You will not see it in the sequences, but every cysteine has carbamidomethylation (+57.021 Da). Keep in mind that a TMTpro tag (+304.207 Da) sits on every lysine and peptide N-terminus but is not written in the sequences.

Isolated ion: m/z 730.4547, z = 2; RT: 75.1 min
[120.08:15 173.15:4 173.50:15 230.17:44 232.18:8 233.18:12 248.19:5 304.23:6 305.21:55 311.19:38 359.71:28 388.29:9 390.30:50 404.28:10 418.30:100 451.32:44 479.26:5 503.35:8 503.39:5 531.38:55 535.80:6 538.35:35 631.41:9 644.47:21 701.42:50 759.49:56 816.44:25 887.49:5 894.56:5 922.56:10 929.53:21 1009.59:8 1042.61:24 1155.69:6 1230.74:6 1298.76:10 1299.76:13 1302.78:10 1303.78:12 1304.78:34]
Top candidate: ILLDYSK
Est. probability: 70%
Observed mass: 1458.895 Da
Peak labels:
[120.08:15(none) 173.15:4(none) 173.50:15(none) 230.17:44(none) 232.18:8(none) 233.18:12(none) 248.19:5(none) 304.23:6(none) 305.21:55(tag ion) 311.19:38(none) 359.71:28(none) 388.29:9(none) 390.30:50(a1) 404.28:10(none) 418.30:100(b1) 451.32:44(y1) 479.26:5(none) 503.35:8(none) 503.39:5(a2) 531.38:55(b2) 535.80:6(none) 538.35:35(y2) 631.41:9(none) 644.47:21(b3) 701.42:50(y3) 759.49:56(b4) 816.44:25(y4) 887.49:5(none) 894.56:5(a5) 922.56:10(b5) 929.53:21(y5) 1009.59:8(b6) 1042.61:24(y6) 1155.69:6(none) 1230.74:6(none) 1298.76:10(none) 1299.76:13(none) 1302.78:10(none) 1303.78:12(none) 1304.78:34(none)]

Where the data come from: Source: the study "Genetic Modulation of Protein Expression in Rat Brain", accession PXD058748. Species sampled: Rattus norvegicus. Sample details: material: whole brain. Protein digestion was performed with trypsin. Fragment spectra were generated by HCD and measured on Orbitrap Fusion.